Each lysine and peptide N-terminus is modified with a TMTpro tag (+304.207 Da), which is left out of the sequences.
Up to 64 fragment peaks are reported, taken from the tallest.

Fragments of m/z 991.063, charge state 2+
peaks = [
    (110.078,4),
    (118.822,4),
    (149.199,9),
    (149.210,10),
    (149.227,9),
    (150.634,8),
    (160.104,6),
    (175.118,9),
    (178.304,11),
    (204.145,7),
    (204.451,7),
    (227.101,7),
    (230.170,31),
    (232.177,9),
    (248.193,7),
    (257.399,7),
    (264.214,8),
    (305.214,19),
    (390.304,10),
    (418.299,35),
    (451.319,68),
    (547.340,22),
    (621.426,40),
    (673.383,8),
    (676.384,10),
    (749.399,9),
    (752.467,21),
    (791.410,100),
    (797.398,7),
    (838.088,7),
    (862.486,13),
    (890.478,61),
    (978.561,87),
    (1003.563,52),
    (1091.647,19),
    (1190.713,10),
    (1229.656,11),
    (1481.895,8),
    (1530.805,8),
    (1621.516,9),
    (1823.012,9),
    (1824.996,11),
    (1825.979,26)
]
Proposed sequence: LEEDVLPEMGIK [99%]
Modified residues: only the fixed ones; Molecular formula: C76[13C]14H151N15[15N]4O27S; Monoisotopic mass: 1980.1099 Da; Cleavages seen: 9 of 11; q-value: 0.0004; Protein match: Serine protease inhibitor A3K (Serpina3k, P07759); Location: 323-334; Taxon: Mus musculus
Fragment matches:
internal-PE: 227.10
whole tag: 305.21
a1: 390.30
b1: 418.30
y1: 451.32
b2: 547.34
y3: 621.43
b3: 676.38
y4: 752.47
b4: 791.41
a5: 862.49
b5: 890.48
y6: 978.56
b6: 1003.56
y7: 1091.65
y8: 1190.71
b8: 1229.66
b11: 1530.81

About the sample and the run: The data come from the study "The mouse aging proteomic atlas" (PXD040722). Sample origin: Mus musculus. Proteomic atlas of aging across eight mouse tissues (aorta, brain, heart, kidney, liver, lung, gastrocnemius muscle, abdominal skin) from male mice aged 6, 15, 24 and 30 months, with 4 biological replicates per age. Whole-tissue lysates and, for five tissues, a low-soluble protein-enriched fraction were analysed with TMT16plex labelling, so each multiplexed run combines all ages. Experimental condition: strain: C57BL/6J; genotype: wild type; mixed in run: ages 6, 15, 24 and 30 months. Proteins were subjected to digestion with trypsin. Spectrometer: Orbitrap Fusion Lumos.